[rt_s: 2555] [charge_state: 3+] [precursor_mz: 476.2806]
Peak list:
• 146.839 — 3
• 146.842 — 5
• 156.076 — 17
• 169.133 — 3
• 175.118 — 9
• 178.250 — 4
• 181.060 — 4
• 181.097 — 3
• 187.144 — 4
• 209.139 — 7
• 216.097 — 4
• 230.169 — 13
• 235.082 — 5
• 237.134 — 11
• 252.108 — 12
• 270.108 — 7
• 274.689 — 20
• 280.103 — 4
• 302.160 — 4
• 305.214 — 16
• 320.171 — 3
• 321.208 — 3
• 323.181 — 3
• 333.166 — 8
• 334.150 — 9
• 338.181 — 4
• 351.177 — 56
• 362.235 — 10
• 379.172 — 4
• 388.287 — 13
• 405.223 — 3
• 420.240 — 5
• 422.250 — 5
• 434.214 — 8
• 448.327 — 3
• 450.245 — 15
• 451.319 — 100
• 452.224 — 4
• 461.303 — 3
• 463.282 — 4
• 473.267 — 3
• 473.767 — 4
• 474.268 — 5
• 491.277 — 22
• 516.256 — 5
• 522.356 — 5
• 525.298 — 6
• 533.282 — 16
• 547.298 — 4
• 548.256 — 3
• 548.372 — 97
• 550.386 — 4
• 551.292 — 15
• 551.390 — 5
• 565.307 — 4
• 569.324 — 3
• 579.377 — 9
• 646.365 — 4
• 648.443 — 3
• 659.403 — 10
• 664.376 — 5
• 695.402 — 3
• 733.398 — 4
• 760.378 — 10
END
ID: VNHVTLSQPK[TMTpro], 99%
PTMs: a TMTpro tag on K10 | Monoisotopic mass: 1425.8265 Da | Precursor error: -4.5 ppm | Bonds covered: 6 of 9 | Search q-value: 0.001 | Protein: Beta-2-microglobulin (B2M, P61769) | Position in protein: 102-111 | Species: Homo sapiens | Observed mass: 1425.820 Da
Assigned peaks: 451.319 [y1 +K[TMTpro]] | 548.372 [y2 +P] | 274.689 [y2++] | 351.177 [b3 +VNH] | 450.245 [b4 +V] | 551.292 [b5 +T] | 664.376 [b6 +L] | 659.403 [y3-NH3] | 333.166 [b3-H2O] | 334.150 [b3-NH3] | 533.282 [b5-H2O] | 646.365 [b6-H2O] | 733.398 [b7-H2O] | 323.181 [a3] | 422.250 [a4] | 209.139 [internal HV-CO] | 216.097 [internal SQ] | 237.134 [internal HV] | 252.108 [internal NH] | 320.171 [internal HVT-H2O] | 338.181 [internal HVT] | 452.224 [internal NHVT] | 305.214 [tag ion]

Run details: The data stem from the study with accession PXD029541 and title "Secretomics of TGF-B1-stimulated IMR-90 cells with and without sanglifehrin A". The specimen is from Homo sapiens. Sample details: strain: IMR-90; material: lung fibroblast culture supernatant (secretome); method: TMT multiplexed, Orbitrap Fusion Lumos; extract: tryptic peptides. The digesting enzyme was trypsin.